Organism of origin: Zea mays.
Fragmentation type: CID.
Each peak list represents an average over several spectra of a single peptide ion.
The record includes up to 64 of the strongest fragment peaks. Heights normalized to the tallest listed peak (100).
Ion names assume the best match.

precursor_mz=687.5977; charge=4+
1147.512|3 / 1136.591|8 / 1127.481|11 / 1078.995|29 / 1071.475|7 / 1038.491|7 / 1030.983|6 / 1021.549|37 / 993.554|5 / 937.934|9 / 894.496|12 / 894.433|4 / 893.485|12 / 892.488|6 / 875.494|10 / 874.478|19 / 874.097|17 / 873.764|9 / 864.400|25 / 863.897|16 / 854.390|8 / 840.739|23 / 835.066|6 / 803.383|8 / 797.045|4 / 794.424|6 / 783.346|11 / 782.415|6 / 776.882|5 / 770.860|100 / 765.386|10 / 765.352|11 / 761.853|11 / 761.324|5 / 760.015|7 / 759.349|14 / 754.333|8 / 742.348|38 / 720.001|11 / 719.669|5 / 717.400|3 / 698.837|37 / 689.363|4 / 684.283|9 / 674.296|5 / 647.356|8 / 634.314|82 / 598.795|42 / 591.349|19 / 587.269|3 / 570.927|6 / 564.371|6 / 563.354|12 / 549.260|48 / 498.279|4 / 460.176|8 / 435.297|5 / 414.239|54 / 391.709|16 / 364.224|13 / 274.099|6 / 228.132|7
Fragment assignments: 770.860 (y15²⁺) | 634.314 (y12²⁺) | 414.239 (y4) | 549.260 (y10²⁺) | 598.795 (y11²⁺) | 742.348 (y14²⁺) | 1021.549 (b9) | 698.837 (y13²⁺) | 1078.995 (y19²⁺) | 864.400 (y16²⁺+i) | 840.739 (y22³⁺) | 591.349 (b6) | 874.478 (b8) | 874.097 (y23³⁺+i) | 863.897 (y16²⁺) | 391.709 (y7²⁺) | 364.224 (int(LIH)) | 563.354 (a6) | 765.352 (y20³⁺) | 761.853 (y15-H2O²⁺) | 720.001 (y19³⁺+i) | 875.494 (b8+i) | 765.386 (y7-NH3) | 873.764 (y23³⁺) | 460.176 (int(WGSE)) | 228.132 (b3) | 274.099 (int(GSE)) | 782.415 (y7) | 993.554 (a9) | 719.669 (y19³⁺) | 761.324 (int(PWFWGS)) | 674.296 (int(PWFWG)) | 894.433 (y8-NH3) | 1147.512 (y20²⁺)
Peptide call: GAVLIHPWFWGSEAVGEEPRDPAAR
Confidence: 99%
Molecular formula: C126H183N35O35 | Explained intensity: 79% | Backbone bonds with an ion: 14 of 24 | Stretches of unproven order: G1-A2, P7-W8, G16-E18, P19-D21, P22-R25